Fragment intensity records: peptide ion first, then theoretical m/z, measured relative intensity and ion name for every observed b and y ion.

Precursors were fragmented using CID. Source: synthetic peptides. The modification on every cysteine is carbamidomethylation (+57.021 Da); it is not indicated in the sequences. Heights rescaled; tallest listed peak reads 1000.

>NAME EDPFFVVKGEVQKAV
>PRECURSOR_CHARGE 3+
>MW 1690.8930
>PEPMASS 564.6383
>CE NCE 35
#m/z (Th), RelativeIntensity, Annotation
245.0768, 32, b_2
272.6763, 22, y_5(2+)
317.2183, 11, y_3
429.7558, 323, y_8(2+)
445.2769, 75, y_4
479.2900, 1000, y_9(2+)
481.7527, 11, b_8(2+)
528.8242, 699, y_10(2+)
544.3453, 97, y_5
602.3585, 183, y_11(2+)
673.3879, 22, y_6
675.8926, 97, y_12(2+)
688.3483, 11, b_12(2+)
724.4190, 505, y_13(2+)
730.4094, 54, y_7
752.3958, 22, b_13(2+)
781.9325, 11, y_14(2+)
787.9143, 97, b_14(2+)

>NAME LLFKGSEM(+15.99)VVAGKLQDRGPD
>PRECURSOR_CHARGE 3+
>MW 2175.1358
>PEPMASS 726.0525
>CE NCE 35
#m/z (Th), RelativeIntensity, Annotation
227.1754, 40, b_2
231.0975, 20, y_2
374.2438, 30, b_3
400.6985, 50, y_7(2+)
444.2201, 140, y_4
461.7388, 50, b_8(2+)
464.7460, 80, y_8(2+)
493.2567, 80, y_9(2+)
502.3388, 40, b_4
511.2730, 70, b_9(2+)
528.7753, 60, y_10(2+)
559.3602, 50, b_5
560.8072, 20, b_10(2+)
578.3094, 40, y_11(2+)
596.3257, 60, b_11(2+)
624.8365, 20, b_12(2+)
627.8437, 90, y_12(2+)
687.3057, 250, y_6
688.8840, 150, b_13(2+)
701.3614, 100, y_13(2+)
745.4260, 50, b_14(2+)
765.8827, 30, y_14(2+)
775.4349, 60, b_7
800.3897, 280, y_7
809.4553, 130, b_15(2+)
837.9094, 1000, y_16(2+)
866.9688, 260, b_16(2+)
901.9569, 290, y_17(2+)
922.4703, 30, b_8
928.4847, 50, y_8
945.0193, 60, b_17(2+)
973.5300, 70, b_18(2+)
975.4911, 380, y_18(2+)
985.5061, 140, y_9
1021.5387, 90, b_9
1032.0331, 10, y_19(2+)
1056.5432, 140, y_10
1120.6071, 40, b_10
1155.6117, 20, y_11
1191.6442, 50, b_11
1248.6656, 20, b_12

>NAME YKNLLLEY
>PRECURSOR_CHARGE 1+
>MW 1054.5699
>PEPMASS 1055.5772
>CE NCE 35
#m/z (Th), RelativeIntensity, Annotation
406.2085, 30, b_3
424.2078, 20, y_3
519.2925, 90, b_4
537.2919, 10, y_4
632.3766, 370, b_5
650.3760, 10, y_5
745.4607, 690, b_6
764.4189, 20, y_6
874.5033, 1000, b_7
892.5139, 60, y_7

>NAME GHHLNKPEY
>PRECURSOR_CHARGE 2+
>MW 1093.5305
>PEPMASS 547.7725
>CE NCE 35
#m/z (Th), RelativeIntensity, Annotation
182.0812, 86, y_1
195.0876, 300, b_2
311.1237, 14, y_2
332.1466, 114, b_3
382.2029, 14, y_6(2+)
392.7143, 29, b_7(2+)
408.1765, 357, y_3
445.2306, 157, b_4
450.7323, 886, y_7(2+)
457.2356, 529, b_8(2+)
519.2618, 186, y_8(2+)
536.2715, 229, y_4
559.2736, 114, b_5
650.3144, 314, y_5
687.3685, 343, b_6
763.3985, 500, y_6
784.4213, 14, b_7
900.4574, 1000, y_7
913.4639, 14, b_8

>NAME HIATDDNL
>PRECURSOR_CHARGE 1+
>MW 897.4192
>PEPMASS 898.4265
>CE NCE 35
#m/z (Th), RelativeIntensity, Annotation
251.1503, 40, b_2
322.1874, 180, b_3
361.1718, 10, y_3
423.2350, 100, b_4
476.1987, 40, y_4
538.2620, 500, b_5
577.2464, 150, y_5
648.2835, 780, y_6
653.2889, 1000, b_6
761.3676, 200, y_7
767.3318, 960, b_7

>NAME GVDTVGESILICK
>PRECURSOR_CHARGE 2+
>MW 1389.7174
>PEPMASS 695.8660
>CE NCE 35
#m/z (Th), RelativeIntensity, Annotation
272.1241, 50, b_3
307.1435, 240, y_2
373.1718, 110, b_4
420.2275, 290, y_3
460.2495, 10, y_8(2+)
472.2402, 200, b_5
509.7837, 20, y_9(2+)
529.2617, 40, b_6
533.3116, 320, y_4
560.3076, 60, y_10(2+)
617.8210, 80, y_11(2+)
646.3956, 110, y_5
658.3043, 170, b_7
667.3552, 120, y_12(2+)
733.4277, 210, y_6
745.3363, 60, b_8
858.4203, 90, b_9
862.4703, 140, y_7
919.4918, 1000, y_8
971.5044, 190, b_10
1018.5601, 100, y_9
1084.5885, 170, b_11
1119.6078, 40, y_10
1234.6348, 40, y_11
1244.6191, 70, b_12

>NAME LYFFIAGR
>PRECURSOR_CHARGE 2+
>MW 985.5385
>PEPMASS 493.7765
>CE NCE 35
#m/z (Th), RelativeIntensity, Annotation
232.1404, 70, y_2
277.1547, 410, b_2
303.1775, 150, y_3
355.7029, 80, y_6(2+)
416.2616, 190, y_4
424.2231, 160, b_3
437.2345, 20, y_7(2+)
563.3300, 290, y_5
571.2915, 80, b_4
684.3755, 90, b_5
710.3984, 1000, y_6
755.4127, 70, b_6
873.4617, 30, y_7

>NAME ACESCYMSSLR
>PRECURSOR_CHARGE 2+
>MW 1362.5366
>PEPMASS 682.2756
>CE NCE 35
#m/z (Th), RelativeIntensity, Annotation
232.0750, 174, b_2
288.2030, 174, y_2
297.1574, 43, y_5(2+)
361.1176, 304, b_3
375.2350, 391, y_3
378.6891, 43, y_6(2+)
448.1497, 130, b_4
458.7044, 87, y_7(2+)
462.2671, 891, y_4
502.2204, 239, y_8(2+)
593.3076, 1000, y_5
608.1803, 130, b_5
646.7570, 457, y_10(2+)
756.3709, 478, y_6
771.2437, 217, b_6
902.2841, 413, b_7
916.4016, 348, y_7
989.3162, 239, b_8
1003.4336, 978, y_8
1076.3481, 87, b_9
1132.4762, 891, y_9
1189.4323, 152, b_10

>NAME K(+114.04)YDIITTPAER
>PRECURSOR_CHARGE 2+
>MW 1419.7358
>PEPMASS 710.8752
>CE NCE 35
#m/z (Th), RelativeIntensity, Annotation
304.1616, 10, y_2
337.6770, 10, y_6(2+)
374.2054, 10, b_5(2+)
375.1987, 20, y_3
394.2191, 10, y_7(2+)
406.2085, 170, b_2
450.7611, 50, y_8(2+)
472.2514, 800, y_4
475.2531, 30, b_7(2+)
508.2746, 30, y_9(2+)
521.2354, 240, b_3
523.7795, 10, b_8(2+)
559.2980, 50, b_9(2+)
573.2991, 360, y_5
589.8062, 70, y_10(2+)
623.8193, 50, b_10(2+)
634.3195, 530, b_4
674.3468, 1000, y_6
747.4036, 540, b_5
787.4308, 910, y_7
848.4512, 240, b_6
900.5149, 330, y_8
949.4989, 460, b_7
1015.5419, 650, y_9
1046.5516, 10, b_8
1117.5887, 10, b_9
1178.6052, 60, y_10
1246.6313, 40, b_10